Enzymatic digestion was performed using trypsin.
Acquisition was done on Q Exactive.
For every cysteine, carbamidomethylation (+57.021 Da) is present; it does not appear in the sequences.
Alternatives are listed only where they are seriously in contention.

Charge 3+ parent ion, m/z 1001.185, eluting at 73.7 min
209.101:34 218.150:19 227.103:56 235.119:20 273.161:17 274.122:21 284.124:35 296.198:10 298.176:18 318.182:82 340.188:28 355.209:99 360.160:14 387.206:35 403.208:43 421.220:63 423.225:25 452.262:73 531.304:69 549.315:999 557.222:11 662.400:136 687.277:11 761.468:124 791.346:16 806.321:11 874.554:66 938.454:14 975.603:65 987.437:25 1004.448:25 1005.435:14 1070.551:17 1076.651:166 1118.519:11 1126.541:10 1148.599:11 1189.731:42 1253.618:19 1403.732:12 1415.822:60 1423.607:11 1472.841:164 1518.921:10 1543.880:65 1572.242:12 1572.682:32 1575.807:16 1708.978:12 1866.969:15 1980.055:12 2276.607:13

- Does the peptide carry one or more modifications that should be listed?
  No reportable modification.

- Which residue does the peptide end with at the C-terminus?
  Lysine (K).

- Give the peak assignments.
  218.150: y2 +AK
355.209: y3 +H
452.262: y4 +P
549.315: y5 +P
662.400: y6 +I
761.468: y7 +V
874.554: y8 +L
975.603: y9 +T
1076.651: y10 +T
1189.731: y11 +I
1415.822: y13 +PE
1472.841: y14 +G
1543.880: y15 +A
1866.969: y17 +CY
1980.055: y18 +L
318.182: b3 +GFI
1004.448: b10-H2O
1005.435: b10-NH3
1118.519: b11-NH3
227.103: PE internal
235.119: PH internal
274.122: LC internal
284.124: GPE internal
340.188: PEI internal
360.160: IMD internal
403.208: PPHA internal

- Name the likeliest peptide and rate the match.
  #1 GFIMDNSGTVLCYAGPEITTLVIPPHAK - 90%

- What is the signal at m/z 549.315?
  m/z 549.315 is assigned as y5, that is, the last 5 residues (PPHAK), charge 1+.